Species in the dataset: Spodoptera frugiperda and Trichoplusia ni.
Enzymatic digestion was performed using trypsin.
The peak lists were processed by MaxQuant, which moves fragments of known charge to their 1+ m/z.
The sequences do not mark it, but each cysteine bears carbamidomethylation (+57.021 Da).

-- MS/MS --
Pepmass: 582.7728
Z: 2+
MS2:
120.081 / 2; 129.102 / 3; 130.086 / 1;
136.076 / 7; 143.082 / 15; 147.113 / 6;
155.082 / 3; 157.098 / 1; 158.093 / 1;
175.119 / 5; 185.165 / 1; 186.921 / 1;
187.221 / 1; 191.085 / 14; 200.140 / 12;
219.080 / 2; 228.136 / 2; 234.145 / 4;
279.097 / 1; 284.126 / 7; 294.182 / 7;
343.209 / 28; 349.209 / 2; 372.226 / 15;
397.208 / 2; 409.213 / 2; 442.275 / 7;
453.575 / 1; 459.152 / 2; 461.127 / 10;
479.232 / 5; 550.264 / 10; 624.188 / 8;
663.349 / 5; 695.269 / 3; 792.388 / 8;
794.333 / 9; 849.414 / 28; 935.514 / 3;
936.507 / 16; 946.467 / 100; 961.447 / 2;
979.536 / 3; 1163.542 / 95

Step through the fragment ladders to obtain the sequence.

Precursor m/z = 582.7728, charge = 2+, neutral mass = 1163.531 Da.

Take water plus a proton (19.018) as the start and read the y series from the C-terminus:
y1 147.113: +128.095 = K
y2 234.145: +87.032 = S
y4 479.232: +245.087 = a gap, perhaps M + N
y5 550.264: +71.032 = A
y6 663.349: +113.085 = L/I
y7 792.388: +129.039 = E
y8 849.414: +57.026 = G
y9 946.467: +97.053 = P
MH+ minus the last y ion: 218.07 = a gap, perhaps A + M(+15.99), or M + S

What the steps support is <218.07>PGELA<245.087>SK; they leave the rest open. L = Leu or Ile.

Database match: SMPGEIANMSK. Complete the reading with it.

218.07 Da is SM, whose residues add up to 218.073.
245.087 Da is NM, whose residues add up to 245.083.
Its calculated mass is 1163.531 Da, and the precursor gives 1163.531.

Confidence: 99%
Fragment annotation:
147.113: y1
234.145: y2
479.232: y4
550.264: y5
663.349: y6
792.388: y7
849.414: y8
946.467: y9
219.080: b2
129.102: y1-H2O
130.086: y1-NH3
191.085: a2
284.126: internal PGE
397.208: internal PGEI